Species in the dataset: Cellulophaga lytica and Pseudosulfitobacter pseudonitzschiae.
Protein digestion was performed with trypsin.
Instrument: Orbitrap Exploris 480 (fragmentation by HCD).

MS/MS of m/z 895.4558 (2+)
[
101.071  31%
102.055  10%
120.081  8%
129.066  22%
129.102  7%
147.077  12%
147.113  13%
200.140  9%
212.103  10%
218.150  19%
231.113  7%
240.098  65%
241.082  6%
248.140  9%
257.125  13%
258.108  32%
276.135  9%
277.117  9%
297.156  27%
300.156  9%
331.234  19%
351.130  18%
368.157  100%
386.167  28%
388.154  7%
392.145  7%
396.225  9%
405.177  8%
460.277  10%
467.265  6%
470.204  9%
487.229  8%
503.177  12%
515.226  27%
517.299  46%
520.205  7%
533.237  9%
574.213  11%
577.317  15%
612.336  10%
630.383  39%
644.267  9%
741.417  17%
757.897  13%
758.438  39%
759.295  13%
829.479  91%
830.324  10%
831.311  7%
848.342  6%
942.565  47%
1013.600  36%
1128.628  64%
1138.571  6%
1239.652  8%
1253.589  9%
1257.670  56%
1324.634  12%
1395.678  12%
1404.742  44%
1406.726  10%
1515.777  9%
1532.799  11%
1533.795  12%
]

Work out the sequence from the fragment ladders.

Precursor m/z 895.4558 at 2+ works out to 1788.897 Da neutral mass.

y series, read from the C-terminus, starting from water plus a proton (19.018):
y1 147.113: +128.095 = K
y2 218.150: +71.037 = A
y3 331.234: +113.084 = L/I
y4 460.277: +129.043 = E
y5 517.299: +57.022 = G
y6 630.383: +113.084 = L/I
y7 758.438: +128.055 = Q
y8 829.479: +71.041 = A
y9 942.565: +113.086 = L/I
y10 1013.600: +71.035 = A
y11 1128.628: +115.028 = D
y12 1257.670: +129.042 = E
y13 1404.742: +147.072 = F
y14 1532.799: +128.057 = Q
The whole peptide (MH+) lies 257.11 above the last y ion, matching a gap that may be A + W, or E + Q (this step gives no order)

b series from the N-terminal end, starting value H+ (1.007):
b2 258.108: +257.101 = a gap that may be A + W, or E + Q (this step gives no order)
b3 386.167: +128.059 = Q
b4 533.237: +147.070 = F
b? 848.342: +315.105 = a gap that may be E + W (this step gives no order)

These singly charged ions give only part of the sequence: [257.101 Da]QFEDALAQLGELAK. I and L are not distinguished.

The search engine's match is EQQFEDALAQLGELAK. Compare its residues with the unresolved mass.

257.101: EQ, 257.101 by calculation
Peptide mass: 1788.889 Da (calculated).

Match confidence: confident, 99%
Peak annotations: 368.157 b3-H2O | 829.479 y8 | 240.098 b2-H2O | 1128.628 y11 | 1257.670 y12 | 942.565 y9 | 517.299 y5 | 1404.742 y13 | 758.438 y7 | 630.383 y6 | 1013.600 y10 | 258.108 b2 | 101.071 imm(Q) | 386.167 b3 | 515.226 b4-H2O | 331.234 y3 | 218.150 y2 | 741.417 y7-NH3 | 147.113 y1 | 759.295 b6-H2O | 757.897 y14-H2O 2+ | 257.125 int QQ | 1533.795 y14 13C | 1532.799 y14 | 102.055 a1 | 460.277 y4 | 644.267 b5-H2O | 1515.777 y14-NH3 | 276.135 int QF | 533.237 b4 | 248.140 int QF-CO | 300.156 int DAL | 277.117 int FE | 200.140 y2-H2O | 405.177 int QFE | 120.081 imm(F) | 1239.652 y12-H2O | 520.205 int QFED | 129.102 y1-H2O | 831.311 b7-NH3 | 392.145 int FED | 241.082 b2-NH3 | 848.342 b7